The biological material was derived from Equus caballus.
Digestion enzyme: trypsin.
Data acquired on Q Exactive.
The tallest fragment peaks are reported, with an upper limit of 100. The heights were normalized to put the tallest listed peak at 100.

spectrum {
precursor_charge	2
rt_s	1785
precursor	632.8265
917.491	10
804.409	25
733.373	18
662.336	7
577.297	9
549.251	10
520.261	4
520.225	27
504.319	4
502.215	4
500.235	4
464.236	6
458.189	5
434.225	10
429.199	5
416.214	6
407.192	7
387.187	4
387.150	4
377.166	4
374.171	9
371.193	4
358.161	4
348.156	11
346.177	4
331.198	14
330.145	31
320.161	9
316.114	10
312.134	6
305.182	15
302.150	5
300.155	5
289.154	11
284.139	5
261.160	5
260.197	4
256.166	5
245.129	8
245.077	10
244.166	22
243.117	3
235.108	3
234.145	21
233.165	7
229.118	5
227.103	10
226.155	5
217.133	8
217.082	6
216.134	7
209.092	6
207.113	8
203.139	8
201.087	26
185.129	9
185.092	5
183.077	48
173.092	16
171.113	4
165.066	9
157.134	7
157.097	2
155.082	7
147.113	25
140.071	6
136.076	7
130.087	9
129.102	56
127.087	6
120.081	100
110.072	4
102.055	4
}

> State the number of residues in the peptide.
11 residues in total.

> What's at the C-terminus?
Lysine, written K.

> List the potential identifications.
  SM[+15.9949]LLAAQQVC[+57.0215]K	98%

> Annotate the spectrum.
y1 (147.113), y5 (662.336), y6 (733.373), y7 (804.409), y8 (917.491), b3 (348.156), y1-H2O (129.102), y1-NH3 (130.087), b3-H2O (330.145), a3 (320.161)

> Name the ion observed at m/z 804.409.
The ion at m/z 804.409 is y7, corresponding to the last 7 residues (AAQQVCK), charge 1+.

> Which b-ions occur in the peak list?
b3.

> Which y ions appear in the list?
y1, y5, y6, y7 and y8.